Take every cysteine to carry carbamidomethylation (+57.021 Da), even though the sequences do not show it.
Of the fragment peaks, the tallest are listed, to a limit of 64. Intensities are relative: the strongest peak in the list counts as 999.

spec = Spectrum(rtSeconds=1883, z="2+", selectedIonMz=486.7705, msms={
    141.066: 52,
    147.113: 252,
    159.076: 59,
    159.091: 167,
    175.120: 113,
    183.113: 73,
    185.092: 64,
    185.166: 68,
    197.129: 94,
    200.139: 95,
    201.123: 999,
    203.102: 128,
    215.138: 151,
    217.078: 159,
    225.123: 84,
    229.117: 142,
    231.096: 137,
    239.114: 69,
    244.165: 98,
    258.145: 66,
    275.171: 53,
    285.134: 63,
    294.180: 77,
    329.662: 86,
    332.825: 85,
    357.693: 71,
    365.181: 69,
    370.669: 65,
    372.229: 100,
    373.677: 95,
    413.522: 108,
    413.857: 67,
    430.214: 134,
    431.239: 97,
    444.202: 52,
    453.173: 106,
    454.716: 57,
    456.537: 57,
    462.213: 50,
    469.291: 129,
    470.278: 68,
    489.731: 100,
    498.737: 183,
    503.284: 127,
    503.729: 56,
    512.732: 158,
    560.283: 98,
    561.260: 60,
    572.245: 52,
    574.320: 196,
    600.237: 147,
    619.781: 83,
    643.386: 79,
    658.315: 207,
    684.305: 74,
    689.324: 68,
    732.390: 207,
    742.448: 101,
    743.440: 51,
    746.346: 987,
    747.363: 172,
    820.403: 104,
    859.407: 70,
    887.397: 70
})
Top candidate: TEVSIAPGAK (98%)
Calculated monoisotopic mass: 971.5288 Da | Bond coverage: 5 of 9 | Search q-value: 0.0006 | From protein: Inter-alpha-trypsin inhibitor heavy chain 2 (ITIH2, A0AAA9RW75)
Peaks accounted for: 201.123: y2-NH3+ | 147.113: y1+ | 231.096: b2+ | 203.102: a2+ | 742.448: y8+ | 372.229: y4+ | 200.139: y2-H2O+ | 643.386: y7+ | 258.145: y3-NH3+ | 275.171: y3+
Another precursor seems to contribute: DLGEEHFK/2 at m/z 487.73, with 229.117: b2+ | 294.180: y2+ | 431.239: y3+ | 560.283: y4+ | 689.324: y5+ | 746.346: y6+

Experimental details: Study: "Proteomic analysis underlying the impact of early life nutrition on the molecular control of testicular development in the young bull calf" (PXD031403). The material is from Bos taurus. Experimental condition: material: testes parenchyma. Cleavage enzyme: trypsin. The measurements used Q Exactive as the mass spectrometer and HCD for fragmentation.